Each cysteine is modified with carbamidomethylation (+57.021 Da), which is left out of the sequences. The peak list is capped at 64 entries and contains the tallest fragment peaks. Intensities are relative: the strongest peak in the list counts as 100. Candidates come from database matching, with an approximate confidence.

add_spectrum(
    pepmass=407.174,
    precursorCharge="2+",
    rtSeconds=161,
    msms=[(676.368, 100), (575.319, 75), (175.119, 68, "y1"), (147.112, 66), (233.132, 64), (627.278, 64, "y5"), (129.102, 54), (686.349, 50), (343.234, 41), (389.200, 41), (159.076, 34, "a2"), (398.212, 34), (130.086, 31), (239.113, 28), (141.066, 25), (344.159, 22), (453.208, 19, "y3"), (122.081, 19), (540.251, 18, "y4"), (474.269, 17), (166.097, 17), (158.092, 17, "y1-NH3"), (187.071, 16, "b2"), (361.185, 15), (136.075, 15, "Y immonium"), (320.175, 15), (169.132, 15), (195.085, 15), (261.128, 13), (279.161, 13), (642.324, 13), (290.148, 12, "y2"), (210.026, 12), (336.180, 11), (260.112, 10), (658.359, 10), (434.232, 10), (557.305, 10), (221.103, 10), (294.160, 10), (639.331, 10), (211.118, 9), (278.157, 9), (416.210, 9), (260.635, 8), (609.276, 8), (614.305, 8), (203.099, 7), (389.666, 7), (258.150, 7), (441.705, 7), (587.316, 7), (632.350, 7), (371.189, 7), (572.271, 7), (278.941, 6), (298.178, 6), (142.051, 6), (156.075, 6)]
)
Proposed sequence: GESSYDR
Match confidence: 98%
Alternative assignments: none close
PTMs: none
Formula: C32H48N10O15
Monoisotopic mass: 812.3301 Da
Share of listed intensity explained: 21%
Backbone bonds with an ion: 5 of 6
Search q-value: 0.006
From protein: Melanoma inhibitory activity protein 2 (Mia2, Q91ZV0)
Precursor neutral mass: 812.333 Da
Order taken from the database: G1-E2
Apparently also in the isolation window: HTTLGER (2+, m/z 407.21): 239.11 -> b2; 361.19 -> y3; 474.27 -> y4; 575.32 -> y5; 676.37 -> y6

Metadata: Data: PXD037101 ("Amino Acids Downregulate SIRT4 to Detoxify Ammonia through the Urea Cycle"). The sample material stems from Mus musculus. Sample conditions: material: liver; extract: carbamyl-lysine peptide immunoenrichment. enzyme=trypsin. Data were collected with HCD fragmentation on Orbitrap Fusion Lumos.